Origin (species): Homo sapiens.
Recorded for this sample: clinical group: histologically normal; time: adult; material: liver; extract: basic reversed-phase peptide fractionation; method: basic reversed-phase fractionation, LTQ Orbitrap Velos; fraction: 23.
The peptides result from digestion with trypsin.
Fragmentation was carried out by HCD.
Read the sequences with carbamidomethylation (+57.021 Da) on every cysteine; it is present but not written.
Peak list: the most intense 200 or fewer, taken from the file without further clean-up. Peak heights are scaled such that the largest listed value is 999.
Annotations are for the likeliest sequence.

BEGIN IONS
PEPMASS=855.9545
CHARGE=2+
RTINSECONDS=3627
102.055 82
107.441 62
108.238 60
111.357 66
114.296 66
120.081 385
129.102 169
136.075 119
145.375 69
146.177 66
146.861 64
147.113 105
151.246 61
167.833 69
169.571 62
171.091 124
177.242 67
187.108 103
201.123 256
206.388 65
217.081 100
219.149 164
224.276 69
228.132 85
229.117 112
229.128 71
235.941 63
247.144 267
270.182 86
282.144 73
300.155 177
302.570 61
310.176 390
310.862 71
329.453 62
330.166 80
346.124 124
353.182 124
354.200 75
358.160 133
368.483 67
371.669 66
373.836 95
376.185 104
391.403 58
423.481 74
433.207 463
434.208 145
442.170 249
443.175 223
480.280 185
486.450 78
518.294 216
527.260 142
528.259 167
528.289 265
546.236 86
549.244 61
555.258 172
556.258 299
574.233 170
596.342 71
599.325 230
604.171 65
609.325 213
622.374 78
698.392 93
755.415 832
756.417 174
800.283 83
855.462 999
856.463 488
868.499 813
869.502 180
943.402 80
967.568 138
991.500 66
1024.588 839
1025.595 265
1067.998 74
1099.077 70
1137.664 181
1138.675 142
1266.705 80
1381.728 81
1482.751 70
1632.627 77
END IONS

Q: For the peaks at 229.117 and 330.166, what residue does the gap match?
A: For a gap of 101.049, the match is threonine (T), with residue mass 101.048.

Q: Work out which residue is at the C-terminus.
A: Arginine, written R.

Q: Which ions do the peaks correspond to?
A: 528.289 is y5, 599.325 is y6, 698.392 is y7, 755.415 is y8, 868.499 is y9, 967.568 is y10, 1024.588 is y11, 1137.664 is y12, 1266.705 is y13, 1381.728 is y14, 229.117 is b2, 330.166 is b3, 574.233 is b5, 229.128 is y2-NH3, 201.123 is a2, 546.236 is a5, 228.132 is int GVA, 270.182 is int LGV, 282.144 is int ELG-H2O, 300.155 is int ELG, 346.124 is int TDE, 358.160 is int DEL, 102.055 is imm. E, 756.417 is y8 M+1, 869.502 is y9 M+1, 1025.595 is y11 M+1, 1138.675 is y12 M+1

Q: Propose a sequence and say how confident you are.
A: N[Deamidated]ITDELGVLGVAGPQAR, 99%

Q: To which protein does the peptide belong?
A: Dimethylglycine dehydrogenase, mitochondrial (DMGDH, Q9UI17), residues 622 to 638.

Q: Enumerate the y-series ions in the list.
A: y5, y6, y7, y8, y9, y10, y11, y12, y13 and y14.